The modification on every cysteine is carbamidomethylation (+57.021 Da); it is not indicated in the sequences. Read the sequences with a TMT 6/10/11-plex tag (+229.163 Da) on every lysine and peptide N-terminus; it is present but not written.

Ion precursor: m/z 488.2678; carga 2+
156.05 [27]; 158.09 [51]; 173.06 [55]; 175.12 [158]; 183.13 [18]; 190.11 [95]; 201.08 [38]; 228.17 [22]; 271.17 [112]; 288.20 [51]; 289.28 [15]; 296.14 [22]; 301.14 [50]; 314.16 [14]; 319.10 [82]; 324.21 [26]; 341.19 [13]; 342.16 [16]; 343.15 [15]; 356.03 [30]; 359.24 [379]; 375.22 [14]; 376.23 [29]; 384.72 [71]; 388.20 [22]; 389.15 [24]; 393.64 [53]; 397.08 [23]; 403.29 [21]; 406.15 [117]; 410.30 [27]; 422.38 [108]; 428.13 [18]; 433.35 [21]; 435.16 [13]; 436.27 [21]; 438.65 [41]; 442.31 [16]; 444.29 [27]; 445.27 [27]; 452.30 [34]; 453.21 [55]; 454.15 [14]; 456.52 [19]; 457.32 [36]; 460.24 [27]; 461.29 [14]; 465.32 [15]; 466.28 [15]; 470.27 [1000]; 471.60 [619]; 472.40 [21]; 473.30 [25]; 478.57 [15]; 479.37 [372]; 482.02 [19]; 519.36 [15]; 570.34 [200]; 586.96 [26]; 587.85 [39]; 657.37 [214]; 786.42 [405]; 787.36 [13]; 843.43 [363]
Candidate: INISEGN
Probability: 99%
Next best: n/a
Modified residues: only the fixed ones
Formula: C38[13C]4H71N10[15N]O15
Calculated monoisotopic mass: 974.5236 Da
Share of listed intensity explained: 37%
Precursor neutral mass: 974.521 Da
Peptide ends: one end was not made by the enzyme
Peak annotations:
  173.06 y2-NH3
  190.11 y2
  301.14 y3-H2O
  319.10 y3
  388.20 y4-H2O
  389.15 y4-NH3
  406.15 y4
  457.32 b2
  479.37 parent-H2O^2+
  570.34 b3
  657.37 b4
  786.42 b5
  787.36 b5 isotope
  843.43 b6

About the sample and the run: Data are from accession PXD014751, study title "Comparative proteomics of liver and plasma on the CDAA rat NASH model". The biological material was derived from Rattus norvegicus. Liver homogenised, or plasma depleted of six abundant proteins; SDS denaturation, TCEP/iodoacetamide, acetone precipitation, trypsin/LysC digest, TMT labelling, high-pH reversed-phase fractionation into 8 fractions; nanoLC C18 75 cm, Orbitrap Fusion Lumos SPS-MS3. Recorded for this sample: strain: Han Wistar (RjHan:WI); time: 12 weeks on diet; diet: CDAA and CSAA animals mixed in one TMT plex. Peptides were generated by digestion with trypsin. Setup: Orbitrap Fusion Lumos, CID. Fragment masses are of low resolution, good to about 0.5 m/z.